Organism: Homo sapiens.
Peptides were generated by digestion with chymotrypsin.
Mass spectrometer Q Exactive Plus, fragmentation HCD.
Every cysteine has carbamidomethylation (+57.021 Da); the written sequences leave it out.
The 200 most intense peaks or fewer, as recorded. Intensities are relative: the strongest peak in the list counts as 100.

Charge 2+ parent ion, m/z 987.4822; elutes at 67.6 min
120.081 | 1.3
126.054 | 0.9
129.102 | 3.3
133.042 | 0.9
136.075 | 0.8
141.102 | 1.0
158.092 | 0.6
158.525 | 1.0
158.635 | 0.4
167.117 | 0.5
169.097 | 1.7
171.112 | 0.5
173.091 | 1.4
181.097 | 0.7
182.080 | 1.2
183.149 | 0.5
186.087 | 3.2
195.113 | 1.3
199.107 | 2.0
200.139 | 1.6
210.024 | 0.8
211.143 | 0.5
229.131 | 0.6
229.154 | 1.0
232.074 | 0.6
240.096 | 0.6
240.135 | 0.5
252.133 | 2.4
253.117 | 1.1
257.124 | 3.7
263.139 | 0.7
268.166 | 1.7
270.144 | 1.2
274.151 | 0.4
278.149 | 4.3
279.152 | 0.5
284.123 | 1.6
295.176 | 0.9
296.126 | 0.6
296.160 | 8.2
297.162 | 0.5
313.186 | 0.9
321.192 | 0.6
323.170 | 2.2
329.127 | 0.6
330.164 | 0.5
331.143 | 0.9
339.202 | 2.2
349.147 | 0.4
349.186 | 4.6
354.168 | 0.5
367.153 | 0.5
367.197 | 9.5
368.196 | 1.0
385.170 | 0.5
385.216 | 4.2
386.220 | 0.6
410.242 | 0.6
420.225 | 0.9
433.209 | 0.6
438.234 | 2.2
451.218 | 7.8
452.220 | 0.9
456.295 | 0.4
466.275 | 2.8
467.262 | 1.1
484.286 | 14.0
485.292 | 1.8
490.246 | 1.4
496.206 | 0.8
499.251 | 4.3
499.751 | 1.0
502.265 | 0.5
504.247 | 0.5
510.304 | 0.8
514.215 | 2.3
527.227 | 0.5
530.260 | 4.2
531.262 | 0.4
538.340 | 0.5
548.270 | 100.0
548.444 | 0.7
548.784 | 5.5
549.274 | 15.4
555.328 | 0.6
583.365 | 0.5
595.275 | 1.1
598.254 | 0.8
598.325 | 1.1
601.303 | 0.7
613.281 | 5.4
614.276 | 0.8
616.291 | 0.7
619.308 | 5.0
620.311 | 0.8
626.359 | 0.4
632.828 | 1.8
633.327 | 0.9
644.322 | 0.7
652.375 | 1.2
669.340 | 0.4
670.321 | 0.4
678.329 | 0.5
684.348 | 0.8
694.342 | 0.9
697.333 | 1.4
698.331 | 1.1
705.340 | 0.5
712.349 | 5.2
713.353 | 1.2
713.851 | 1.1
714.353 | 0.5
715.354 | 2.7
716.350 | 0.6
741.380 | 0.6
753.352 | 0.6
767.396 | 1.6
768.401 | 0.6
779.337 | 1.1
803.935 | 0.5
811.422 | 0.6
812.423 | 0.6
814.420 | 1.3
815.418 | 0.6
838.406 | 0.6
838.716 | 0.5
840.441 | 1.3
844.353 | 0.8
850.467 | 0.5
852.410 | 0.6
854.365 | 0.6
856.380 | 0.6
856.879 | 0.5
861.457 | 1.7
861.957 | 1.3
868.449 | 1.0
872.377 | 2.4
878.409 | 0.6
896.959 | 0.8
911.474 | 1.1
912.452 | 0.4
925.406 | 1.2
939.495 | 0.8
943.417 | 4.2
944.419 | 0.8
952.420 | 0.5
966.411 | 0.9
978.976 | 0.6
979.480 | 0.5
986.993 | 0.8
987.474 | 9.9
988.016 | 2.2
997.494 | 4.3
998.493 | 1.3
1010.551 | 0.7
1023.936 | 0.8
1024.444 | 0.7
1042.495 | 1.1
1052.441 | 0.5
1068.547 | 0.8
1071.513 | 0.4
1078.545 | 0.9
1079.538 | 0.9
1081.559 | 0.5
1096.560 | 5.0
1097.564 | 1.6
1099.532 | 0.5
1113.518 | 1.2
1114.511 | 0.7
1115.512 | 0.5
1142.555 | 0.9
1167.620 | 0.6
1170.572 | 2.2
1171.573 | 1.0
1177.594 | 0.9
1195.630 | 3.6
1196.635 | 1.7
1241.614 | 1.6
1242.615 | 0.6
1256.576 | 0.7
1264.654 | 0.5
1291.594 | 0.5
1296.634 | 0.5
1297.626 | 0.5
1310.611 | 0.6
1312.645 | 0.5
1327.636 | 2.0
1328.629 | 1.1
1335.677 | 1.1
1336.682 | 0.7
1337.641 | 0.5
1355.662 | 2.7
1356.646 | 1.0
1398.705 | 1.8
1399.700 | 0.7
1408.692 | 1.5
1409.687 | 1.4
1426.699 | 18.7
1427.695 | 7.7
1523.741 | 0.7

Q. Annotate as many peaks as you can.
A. 133.04: immonium C(cam); 136.08: immonium Y; 141.10: internal-PA-CO; 158.09: a_2; 167.12: internal-PP-CO; 169.10: internal-PA; 171.11: internal-PT-CO; 173.09: internal-TA; 181.10: internal-PT-H2O; 182.08: y_1; 186.09: b_2; 195.11: internal-PP; 199.11: internal-PT; 200.14: internal-AK; 229.13: a_3; 232.07: internal-CA; 240.10: b_3-NH3; 252.13: internal-PTA-H2O; 253.12: y_2; 257.12: b_3; 268.17: internal-VPA; 270.14: internal-PTA; 278.15: internal-PPT-H2O; 279.15: internal-PPT-H2O M+1; 284.12: internal-PAD; 296.16: internal-PPT; 297.16: internal-PPT M+1; 329.13: internal-CAP; 330.16: internal-TEV; 331.14: internal-VCA; 354.17: y_3; 367.20: internal-APPT; 368.20: b_4-NH3; 385.17: internal-PADT; 385.22: b_4; 386.22: b_4 M+1; 433.21: y_4-H2O; 451.22: y_4; 452.22: y_4 M+1; 456.30: a_5; 466.28: b_5-H2O; 467.26: b_5-NH3; 484.29: b_5; 485.29: b_5 M+1; 490.25: b_10-H2O 2+; 499.25: b_10 2+; 499.75: b_10 2+ M+1; 514.22: internal-PADTE; 530.26: y_5-H2O; 531.26: y_5-H2O M+1; 548.27: y_5; 548.78: b_11 2+; 549.27: y_5 M+1; 613.28: internal-PADTEV; 619.31: y_6; 620.31: y_6 M+1; 652.38: b_7; 678.33: b_13 2+; 705.34: b_14-NH3 2+; 767.40: b_8; 768.40: b_8 M+1; 779.34: y_7; 868.45: b_9; 878.41: y_8; 978.98: prec-NH3 2+; 979.48: prec-NH3 2+ M+1; 997.49: b_10; 998.49: b_10 M+1; 1078.55: b_11-H2O; 1096.56: b_11; 1097.56: b_11 M+1; 1195.63: b_12; 1196.64: b_12 M+1; 1337.64: b_13-H2O; 1355.66: b_13; 1398.71: a_14; 1399.70: a_14 M+1; 1408.69: b_14-H2O; 1409.69: b_14-H2O M+1; 1426.70: b_14; 1427.70: b_14 M+1; 1523.74: b_15

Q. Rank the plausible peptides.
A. {"NAAKVPADTEVVCAPPTAY": "99%"}

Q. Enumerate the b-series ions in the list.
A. b2, b3, b4, b5, b7, b8, b9, b10, b11, b12, b13, b14 and b15.